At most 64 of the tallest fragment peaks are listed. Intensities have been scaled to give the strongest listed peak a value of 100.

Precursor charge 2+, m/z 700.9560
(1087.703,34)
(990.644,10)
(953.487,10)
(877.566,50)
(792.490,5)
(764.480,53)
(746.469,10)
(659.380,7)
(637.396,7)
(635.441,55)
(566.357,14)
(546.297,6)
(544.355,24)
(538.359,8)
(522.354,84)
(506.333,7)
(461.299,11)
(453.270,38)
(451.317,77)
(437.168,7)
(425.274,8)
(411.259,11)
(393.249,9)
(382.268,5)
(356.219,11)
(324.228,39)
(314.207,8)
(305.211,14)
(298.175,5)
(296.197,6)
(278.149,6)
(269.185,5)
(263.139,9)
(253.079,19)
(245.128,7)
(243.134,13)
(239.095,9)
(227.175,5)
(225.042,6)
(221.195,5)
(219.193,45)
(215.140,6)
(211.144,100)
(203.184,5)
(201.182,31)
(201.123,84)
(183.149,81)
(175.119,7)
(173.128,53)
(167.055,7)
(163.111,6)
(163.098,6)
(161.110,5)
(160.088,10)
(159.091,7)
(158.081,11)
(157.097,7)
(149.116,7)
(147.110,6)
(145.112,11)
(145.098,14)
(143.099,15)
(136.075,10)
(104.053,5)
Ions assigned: 173.128 [a2]; 183.149 [LP-28 internal]; 201.123 [b2]; 211.144 [LP internal]; 215.140 [LE-28 internal]; 227.175 [LL internal]; 243.134 [LE internal]; 296.197 [b3-18]; 305.211 [intact tag]; 314.207 [b3]; 324.228 [LLP internal]; 356.219 [LLE internal]; 393.249 [b4-18]; 411.259 [b4]; 451.317 [y1]; 453.270 [PLLE internal]; 506.333 [b5-18]; 522.354 [y2]; 544.355 [y7(2+)]; 566.357 [PLLEL internal]; 635.441 [y3]; 746.469 [y4-18]; 764.480 [y4]; 877.566 [y5]; 990.644 [y6]; 1087.703 [y7]
Best candidate: SLLPLLELAK[iTRAQ8plex]
Confidence: 99%
Mods: an iTRAQ 8-plex tag on K10 | Chemical formula: C59[13C]7H117N14[15N]O17 | Mass error: +1.2 ppm | Explained intensity: 71% | Cleavages seen: 8 of 9 | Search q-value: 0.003 | Taxon: Penaeus vannamei | Measured neutral mass: 1399.897 Da | Residues whose order the peaks leave open: S1-L2

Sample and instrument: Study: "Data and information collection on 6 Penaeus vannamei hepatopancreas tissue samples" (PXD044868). The specimen is from Penaeus vannamei. The sample: material: hepatopancreas; treatment: white spot syndrome virus infection; time: 12 h post infection. The digestion used trypsin. Recorded on Q Exactive HF.